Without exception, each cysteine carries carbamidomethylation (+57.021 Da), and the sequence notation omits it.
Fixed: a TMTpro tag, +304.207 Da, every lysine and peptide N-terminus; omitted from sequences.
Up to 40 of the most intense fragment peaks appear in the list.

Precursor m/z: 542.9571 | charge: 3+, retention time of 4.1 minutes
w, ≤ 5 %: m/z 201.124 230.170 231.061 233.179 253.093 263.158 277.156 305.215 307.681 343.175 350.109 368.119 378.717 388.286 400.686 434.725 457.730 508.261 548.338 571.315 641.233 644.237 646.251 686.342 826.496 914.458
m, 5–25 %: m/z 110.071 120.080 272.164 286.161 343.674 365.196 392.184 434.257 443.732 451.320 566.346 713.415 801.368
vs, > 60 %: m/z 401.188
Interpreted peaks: 110.071: imm. H, 120.080: imm. F, 231.061: int(DD), 253.093: int(HD), 277.156: b2-18^2, 286.161: b2^2, 305.215: whole tag, 343.674: b3^2, 368.119: int(HDD), 392.184: b4-18^2, 401.188: b4^2, 434.257: b1, 451.320: y1, 457.730: b5^2, 548.338: y2-18, 566.346: y2, 571.315: b2, 686.342: b3, 713.415: y3, 801.368: b4, 826.496: y4, 914.458: b5
Best match: EHDDIFDK (confident)
Modifications: only the fixed ones
Theoretical neutral mass: 1625.8546 Da
Error: -3.2 ppm
Cleavages seen: 7 of 7
Precursor neutral mass: 1625.849 Da

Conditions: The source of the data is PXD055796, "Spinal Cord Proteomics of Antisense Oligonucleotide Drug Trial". The biological material was derived from Homo sapiens. Experimental condition: run type: fraction series; material: spinal cord tissue; extract: high-pH reversed-phase peptide fraction; fraction: 49. Proteolysis: trypsin. The fragmentation method was HCD, and the measurements were made on Orbitrap Astral.